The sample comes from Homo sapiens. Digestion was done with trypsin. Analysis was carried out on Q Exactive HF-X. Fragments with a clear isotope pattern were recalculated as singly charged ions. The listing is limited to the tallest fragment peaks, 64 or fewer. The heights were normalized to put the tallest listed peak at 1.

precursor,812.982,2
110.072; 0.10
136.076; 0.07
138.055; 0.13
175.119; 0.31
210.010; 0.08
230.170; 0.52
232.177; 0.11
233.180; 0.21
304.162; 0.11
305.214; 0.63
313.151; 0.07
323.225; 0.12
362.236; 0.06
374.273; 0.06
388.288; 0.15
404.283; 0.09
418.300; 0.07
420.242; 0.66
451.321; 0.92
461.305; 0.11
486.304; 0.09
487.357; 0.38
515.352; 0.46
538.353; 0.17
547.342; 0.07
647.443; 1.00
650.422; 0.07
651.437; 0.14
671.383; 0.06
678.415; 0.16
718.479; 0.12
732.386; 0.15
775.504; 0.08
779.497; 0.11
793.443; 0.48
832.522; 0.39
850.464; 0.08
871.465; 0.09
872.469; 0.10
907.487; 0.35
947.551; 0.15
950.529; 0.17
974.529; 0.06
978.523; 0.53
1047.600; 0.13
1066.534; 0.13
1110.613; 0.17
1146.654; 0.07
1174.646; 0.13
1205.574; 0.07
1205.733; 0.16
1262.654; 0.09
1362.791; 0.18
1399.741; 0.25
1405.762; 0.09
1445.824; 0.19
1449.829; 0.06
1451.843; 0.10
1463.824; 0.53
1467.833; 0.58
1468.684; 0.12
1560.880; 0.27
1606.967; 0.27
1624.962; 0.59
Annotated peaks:
136.076 Y immonium
305.214 intact tag
374.273 a1
451.321 y1
487.357 a2
515.352 b2
647.443 y3
650.422 a3
678.415 b3
718.479 y4
775.504 y5
793.443 b4
832.522 y6
850.464 b5
907.487 b6
947.551 y7
950.529 a7
978.523 b7
1110.613 y8
1146.654 a9
1174.646 b9
1624.962 precursor
Ranking:
#1 (tmtpro)-PIYDGGAPVK(tmtpro) (prob. 0.99)
Molecular formula: C63[13C]14H123N13[15N]4O20
Matched intensity: 49%
Cleavages seen: 7 of 9
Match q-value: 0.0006
Source protein: Titin (TTN, Q8WZ42)
Protein's organism: Homo sapiens
Precursor neutral mass: 1623.949 Da
Order taken from the database: P1-I2, P8-V9